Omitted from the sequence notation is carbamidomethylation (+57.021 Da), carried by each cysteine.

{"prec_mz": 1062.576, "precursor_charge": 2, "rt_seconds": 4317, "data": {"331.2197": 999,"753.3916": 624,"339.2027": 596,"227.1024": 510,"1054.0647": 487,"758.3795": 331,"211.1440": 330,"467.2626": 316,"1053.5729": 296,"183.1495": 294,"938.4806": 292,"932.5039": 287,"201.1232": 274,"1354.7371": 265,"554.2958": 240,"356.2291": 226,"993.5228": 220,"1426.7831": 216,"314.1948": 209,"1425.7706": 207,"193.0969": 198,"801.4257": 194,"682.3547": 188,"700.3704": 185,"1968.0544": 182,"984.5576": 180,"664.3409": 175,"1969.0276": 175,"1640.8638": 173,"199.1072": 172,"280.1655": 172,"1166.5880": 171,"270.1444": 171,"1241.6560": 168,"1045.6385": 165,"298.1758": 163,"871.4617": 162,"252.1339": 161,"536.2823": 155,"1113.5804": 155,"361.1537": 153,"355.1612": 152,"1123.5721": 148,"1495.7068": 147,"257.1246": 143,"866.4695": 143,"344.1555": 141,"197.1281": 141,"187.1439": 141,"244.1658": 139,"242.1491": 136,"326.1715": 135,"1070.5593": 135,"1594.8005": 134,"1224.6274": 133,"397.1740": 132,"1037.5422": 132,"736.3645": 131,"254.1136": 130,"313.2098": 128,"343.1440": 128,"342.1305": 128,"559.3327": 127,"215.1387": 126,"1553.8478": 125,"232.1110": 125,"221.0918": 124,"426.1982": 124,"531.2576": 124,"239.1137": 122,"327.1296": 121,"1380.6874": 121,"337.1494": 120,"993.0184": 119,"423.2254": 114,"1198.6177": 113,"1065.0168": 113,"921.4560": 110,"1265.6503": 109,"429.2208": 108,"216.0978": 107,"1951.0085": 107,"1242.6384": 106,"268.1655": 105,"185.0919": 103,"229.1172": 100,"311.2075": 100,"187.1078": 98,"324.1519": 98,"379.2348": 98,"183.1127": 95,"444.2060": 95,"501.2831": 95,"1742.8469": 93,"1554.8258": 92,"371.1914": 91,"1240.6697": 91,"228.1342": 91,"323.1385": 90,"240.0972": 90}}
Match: (+26.02)-LAQQSQALQELISELDRR
Confidence: 90%
Calculated monoisotopic mass: 2123.1335 Da
Backbone bonds with an ion: 11 of 17
Marked peaks: y2 331.22 | b7 753.39 | b3 339.20 | precursor-NH3(2+) 1054.06 | y6-NH3 758.38 | b2 211.14 | b4 467.26 | precursor-H2O(2+) 1053.57 | a2 183.15 | internal IS 201.12 | y11-NH3 1354.74 | b5 554.30 | y17(2+) 13C 993.52 | y12-NH3 13C 1426.78 | y2-NH3 314.19 | y12-NH3 1425.77 | b6 682.35 | y8-NH3 984.56 | b6-H2O 664.34 | y14-NH3 1640.86 | y10-NH3 1241.66 | y7-NH3 871.46 | b5-H2O 536.28 | y9-NH3 1113.58 | b10 1123.57 | internal QQ 257.12 | b8 866.47 | internal QQS 344.16 | internal LQ 242.15 | b7-NH3 736.36 | y2-H2O 313.21 | y4 559.33 | y13-NH3 1553.85 | y17(2+) 993.02 | y3-NH3 429.22 | internal QS 216.10 | internal LD 229.12 | a3 311.21 | internal IS-H2O 183.11 | internal LQE 371.19 | y10-H2O 1240.67

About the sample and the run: Protein digestion was performed with trypsin. These are HCD spectra acquired on Q Exactive.